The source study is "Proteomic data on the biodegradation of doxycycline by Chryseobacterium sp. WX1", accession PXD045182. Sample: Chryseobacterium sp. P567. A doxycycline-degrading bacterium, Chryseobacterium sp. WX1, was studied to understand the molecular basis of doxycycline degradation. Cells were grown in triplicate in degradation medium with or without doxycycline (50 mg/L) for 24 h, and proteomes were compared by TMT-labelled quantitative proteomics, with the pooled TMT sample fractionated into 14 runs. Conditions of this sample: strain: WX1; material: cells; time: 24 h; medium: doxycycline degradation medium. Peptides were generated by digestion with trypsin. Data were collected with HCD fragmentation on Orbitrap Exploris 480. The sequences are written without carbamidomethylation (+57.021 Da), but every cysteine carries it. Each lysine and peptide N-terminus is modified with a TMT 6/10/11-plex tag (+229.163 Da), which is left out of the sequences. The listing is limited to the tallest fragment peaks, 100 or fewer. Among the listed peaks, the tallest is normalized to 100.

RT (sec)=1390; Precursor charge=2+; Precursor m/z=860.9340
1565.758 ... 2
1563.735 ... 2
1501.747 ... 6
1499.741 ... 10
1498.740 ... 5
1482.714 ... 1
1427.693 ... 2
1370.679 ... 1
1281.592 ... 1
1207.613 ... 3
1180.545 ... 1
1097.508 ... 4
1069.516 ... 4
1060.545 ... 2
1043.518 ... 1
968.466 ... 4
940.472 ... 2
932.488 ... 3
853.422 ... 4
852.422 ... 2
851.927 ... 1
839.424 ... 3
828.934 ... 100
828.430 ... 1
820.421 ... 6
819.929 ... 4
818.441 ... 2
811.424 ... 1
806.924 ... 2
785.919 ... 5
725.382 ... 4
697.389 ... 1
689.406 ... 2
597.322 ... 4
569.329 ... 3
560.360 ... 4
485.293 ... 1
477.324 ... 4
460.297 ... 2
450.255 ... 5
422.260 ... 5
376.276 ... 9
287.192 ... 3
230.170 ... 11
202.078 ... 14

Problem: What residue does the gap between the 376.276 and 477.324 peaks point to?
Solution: The spacing of 101.048 matches threonine (T), whose residue mass is 101.048.

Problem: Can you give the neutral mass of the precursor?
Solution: Evaluating 2 × (m/z − 1.00728) gives 1719.853 Da.

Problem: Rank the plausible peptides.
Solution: {"GYFQNEEM[+15.9949]TK": "almost certain"}

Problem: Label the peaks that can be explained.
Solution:
mz,ion
376.276,y1
477.324,y2
287.192,b1
450.255,b2
597.322,b3
725.382,b4
839.424,b5
968.466,b6
1097.508,b7
460.297,y2-NH3
560.360,y3-CH4SO
689.406,y4-CH4SO
818.441,y5-CH4SO
932.488,y6-CH4SO
1060.545,y7-CH4SO
1207.613,y8-CH4SO
1370.679,y9-CH4SO
1180.545,b8-CH4SO
1281.592,b9-CH4SO
422.260,a2
569.329,a3
697.389,a4
811.424,a5
940.472,a6
1069.516,a7
828.934,parent-CH4SO(2+)
851.927,parent-H2O(2+)
852.422,parent-NH3(2+)
230.170,whole tag

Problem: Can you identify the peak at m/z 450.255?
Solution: The ion at m/z 450.255 is b2, corresponding to the first 2 residues (GY), charge 1+.